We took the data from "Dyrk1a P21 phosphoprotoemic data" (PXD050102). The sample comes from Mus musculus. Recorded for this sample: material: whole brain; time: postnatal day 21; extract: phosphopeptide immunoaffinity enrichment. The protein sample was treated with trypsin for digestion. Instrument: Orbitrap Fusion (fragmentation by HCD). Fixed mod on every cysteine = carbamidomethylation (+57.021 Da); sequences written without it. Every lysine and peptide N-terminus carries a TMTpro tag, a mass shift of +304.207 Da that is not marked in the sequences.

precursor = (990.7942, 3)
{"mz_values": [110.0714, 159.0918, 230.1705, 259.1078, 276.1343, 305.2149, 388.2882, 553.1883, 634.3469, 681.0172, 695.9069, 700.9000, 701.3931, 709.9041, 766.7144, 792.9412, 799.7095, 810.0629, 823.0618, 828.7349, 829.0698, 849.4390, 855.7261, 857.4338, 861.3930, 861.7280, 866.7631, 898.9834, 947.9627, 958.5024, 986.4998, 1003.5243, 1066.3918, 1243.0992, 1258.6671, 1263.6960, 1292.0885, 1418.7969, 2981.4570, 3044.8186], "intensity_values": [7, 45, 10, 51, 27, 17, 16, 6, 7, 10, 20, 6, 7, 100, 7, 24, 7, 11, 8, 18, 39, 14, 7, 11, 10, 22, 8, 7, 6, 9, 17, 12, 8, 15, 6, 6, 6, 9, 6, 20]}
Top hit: SNQTNHKPS(+79.97)PDQDEEEGIWA - strong, 90%
Elemental formula: C111[13C]14H191N30[15N]4O47P
Theoretical neutral mass: 2969.3690 Da
Precursor mass error: -2.8 ppm
Matched intensity: 47%
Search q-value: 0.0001
Measured neutral mass: 2969.361 Da
Order not shown by the fragments: S1-Q3, T4-N5, P8-D11, Q12-I18, W19-A20
Fragment matches: 276.1343 y2; 634.3469 b3; 849.4390 b5; 986.4998 b6; 1418.7969 b7; 709.9041 b7^2+; 947.9627 b11^2+; 700.9000 b7-H2O^2+; 701.3931 b7-NH3^2+; 792.9412 b9-H3PO4^2+; 898.9834 b11-H3PO4^2+; 958.5024 a6; 110.0714 imm. H; 159.0918 imm. W; 305.2149 cleaved tag